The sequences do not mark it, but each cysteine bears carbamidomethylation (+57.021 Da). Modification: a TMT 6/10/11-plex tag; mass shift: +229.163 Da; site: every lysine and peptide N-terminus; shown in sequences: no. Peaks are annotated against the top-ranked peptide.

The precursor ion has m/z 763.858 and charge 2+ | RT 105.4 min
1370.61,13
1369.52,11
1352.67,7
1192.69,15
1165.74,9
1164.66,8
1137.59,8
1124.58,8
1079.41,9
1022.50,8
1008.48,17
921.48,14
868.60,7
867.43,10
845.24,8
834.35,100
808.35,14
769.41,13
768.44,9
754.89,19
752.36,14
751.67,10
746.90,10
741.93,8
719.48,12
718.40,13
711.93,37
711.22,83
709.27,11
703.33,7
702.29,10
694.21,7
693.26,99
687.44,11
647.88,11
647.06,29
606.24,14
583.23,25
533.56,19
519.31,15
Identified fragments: 519.31: b2; 606.24: b3 or y5; 693.26: y6; 694.21: y6 13C; 754.89: prec-H2O^2; 808.35: y7; 834.35: b5; 921.48: y8 or b6; 1008.48: y9; 1022.50: b7; 1079.41: b8; 1137.59: y10; 1192.69: b9; 1352.67: b10
Match: CESLDSTGLCR
Estimated confidence: 99%
Formula: C57[13C]4H104N17[15N]O23S2; Explained intensity: 46%; Bonds covered: 8 of 10; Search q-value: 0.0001; Neutral mass: 1525.701 Da; Residues whose order the peaks leave open: S3-L4, S6-T7

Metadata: Taxonomy: Rattus norvegicus. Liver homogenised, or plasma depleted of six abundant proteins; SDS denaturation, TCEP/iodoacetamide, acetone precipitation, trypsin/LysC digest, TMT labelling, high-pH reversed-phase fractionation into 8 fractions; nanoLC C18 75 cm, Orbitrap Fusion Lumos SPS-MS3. Recorded for this sample: strain: Han Wistar (RjHan:WI); time: 12 weeks on diet; diet: CDAA and CSAA animals mixed in one TMT plex. The protease used was trypsin. The spectra come from Orbitrap Fusion Lumos, and fragmentation was by CID. Fragment m/z values are accurate only to about 0.5.